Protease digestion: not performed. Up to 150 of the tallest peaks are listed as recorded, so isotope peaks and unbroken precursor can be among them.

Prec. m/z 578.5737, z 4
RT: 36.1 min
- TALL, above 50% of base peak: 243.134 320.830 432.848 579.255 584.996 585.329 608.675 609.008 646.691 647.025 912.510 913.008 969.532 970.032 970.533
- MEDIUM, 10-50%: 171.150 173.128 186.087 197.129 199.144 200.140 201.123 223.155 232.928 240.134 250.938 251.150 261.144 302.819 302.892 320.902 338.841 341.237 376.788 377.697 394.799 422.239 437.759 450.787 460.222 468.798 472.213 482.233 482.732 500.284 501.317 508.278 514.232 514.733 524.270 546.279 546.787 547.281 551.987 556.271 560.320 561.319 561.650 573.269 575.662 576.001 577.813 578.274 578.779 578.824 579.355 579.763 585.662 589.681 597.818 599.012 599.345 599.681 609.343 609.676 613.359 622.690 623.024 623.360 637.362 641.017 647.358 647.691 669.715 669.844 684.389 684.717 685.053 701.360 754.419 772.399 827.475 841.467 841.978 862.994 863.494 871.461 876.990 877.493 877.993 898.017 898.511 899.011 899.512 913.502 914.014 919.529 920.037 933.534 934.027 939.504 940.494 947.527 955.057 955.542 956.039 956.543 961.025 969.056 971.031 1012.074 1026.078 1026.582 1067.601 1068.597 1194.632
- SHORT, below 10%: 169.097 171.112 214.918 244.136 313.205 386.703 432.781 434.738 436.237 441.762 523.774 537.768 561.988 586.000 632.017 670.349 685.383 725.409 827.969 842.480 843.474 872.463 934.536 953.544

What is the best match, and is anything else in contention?
REGETKAVKTVRTPGAAANLEL
Confidence: 99%

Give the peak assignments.
243.13 → y2-H2O
244.14 → y2-H2O M+1
261.14 → y2
377.70 → b7-H2O 2+
386.70 → b7 2+
436.24 → b8 2+
472.21 → b4
500.28 → b9 2+
561.32 → b16 3+
561.65 → b16 3+ M+1
561.99 → b16 3+ M+2
573.27 → b5
585.00 → b17 3+
585.33 → b17 3+ M+1
585.66 → b17 3+ M+2
586.00 → b17 3+ M+3
608.68 → b18 3+
609.01 → b18 3+ M+1
609.34 → b18 3+ M+2
609.68 → b18 3+ M+3
646.69 → b19 3+
647.03 → b19 3+ M+1
647.36 → b19 3+ M+2
647.69 → b19 3+ M+3
684.39 → b20 3+
701.36 → b6
772.40 → b7
841.47 → b16 2+
843.47 → a8
871.46 → b8
872.46 → b8 M+1
876.99 → b17 2+
877.49 → b17 2+ M+1
877.99 → b17 2+ M+2
912.51 → b18 2+
913.01 → b18 2+ M+1
913.50 → b18 2+ M+2
961.03 → b19-NH3 2+
969.53 → b19 2+
970.03 → b19 2+ M+1
970.53 → b19 2+ M+2
971.03 → b19 2+ M+3
1026.08 → b20 2+
1026.58 → b20 2+ M+1

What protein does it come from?
Alpha-1B-glycoprotein (A1BG, P04217), residues 436 to 457.

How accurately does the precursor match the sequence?
Calculated m/z: 578.5737; error: +0.1 ppm.

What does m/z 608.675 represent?
Peak at m/z 608.675, assigned b18 3+: the first 18 residues (REGETKAVKTVRTPGAAA), charge 3+.